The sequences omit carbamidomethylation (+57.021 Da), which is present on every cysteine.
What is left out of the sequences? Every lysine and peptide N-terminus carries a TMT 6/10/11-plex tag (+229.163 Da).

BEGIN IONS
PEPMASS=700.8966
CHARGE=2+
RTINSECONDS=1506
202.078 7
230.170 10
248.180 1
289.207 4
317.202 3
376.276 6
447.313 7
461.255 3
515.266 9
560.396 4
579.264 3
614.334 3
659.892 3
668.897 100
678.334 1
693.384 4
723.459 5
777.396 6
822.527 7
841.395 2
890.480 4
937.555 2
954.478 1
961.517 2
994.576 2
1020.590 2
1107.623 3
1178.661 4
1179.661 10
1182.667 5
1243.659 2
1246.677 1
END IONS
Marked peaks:
tag ion	230.170
a1	289.207
b1	317.202
y1	376.276
y2	447.313
b3-CH4SO	515.266
y3	560.396
b3	579.264
b4-CH4SO	614.334
precursor-CH4SO 2+	668.897
b4	678.334
y4	723.459
b5-CH4SO	777.396
y5	822.527
b5	841.395
b6-CH4SO	890.480
y6	937.555
b6	954.478
b7-CH4SO	961.517
y7-CH4SO	1020.590
Putative peptide: SM[Oxidation]DVYIAK, 0.99
Calculated monoisotopic mass: 1399.7787 Da | Intensity explained: 80% | Backbone bonds with an ion: 7 of 7 | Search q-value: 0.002

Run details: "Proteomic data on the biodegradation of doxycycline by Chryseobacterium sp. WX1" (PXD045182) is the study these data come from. The sample analysed here came from Chryseobacterium sp. P567. Experimental condition: strain: WX1; material: cells; time: 24 h; medium: doxycycline degradation medium. Cleavage enzyme: trypsin. Acquisition details: instrument Orbitrap Exploris 480, fragmentation HCD.